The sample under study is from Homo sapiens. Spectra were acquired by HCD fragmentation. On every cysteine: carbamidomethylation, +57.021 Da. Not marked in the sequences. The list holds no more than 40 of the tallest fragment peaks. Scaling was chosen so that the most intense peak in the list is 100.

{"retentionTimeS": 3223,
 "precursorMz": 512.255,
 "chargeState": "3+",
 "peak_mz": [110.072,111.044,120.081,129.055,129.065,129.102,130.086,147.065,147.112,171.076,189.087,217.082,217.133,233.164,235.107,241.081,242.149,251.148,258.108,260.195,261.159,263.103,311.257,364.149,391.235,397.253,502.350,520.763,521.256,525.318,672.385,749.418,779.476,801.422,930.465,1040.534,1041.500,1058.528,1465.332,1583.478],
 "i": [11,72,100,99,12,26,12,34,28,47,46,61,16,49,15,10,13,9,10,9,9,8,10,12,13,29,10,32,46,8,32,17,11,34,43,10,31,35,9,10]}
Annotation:
y1	147.112
y2	260.195
y3	397.253
y4	525.318
y5	672.385
y6	801.422
y7	930.465
y8	1058.528
b2	217.082
b3	364.149
y1-H2O	129.102
y1-NH3	130.086
y8-H2O	1040.534
y8-NH3	1041.500
y8-H2O(2+)	520.763
y8-NH3(2+)	521.256
a2	189.087
int. FI-CO	233.164
int. DF-CO	235.107
int. IQ	242.149
int. HL	251.148
int. QE	258.108
int. FI	261.159
int. DF	263.103
H immonium	110.072
F immonium	120.081
Call: TDFIQEEFQHLK
Conf.: 99%
Modifications: none
Calculated monoisotopic mass: 1533.7464 Da
Intensity explained: 66%
Protein: Tafazzin (TAFAZZIN, Q16635)
Protein's organism: Homo sapiens
Precursor neutral mass: 1533.743 Da
Order not shown by the fragments: T1-D2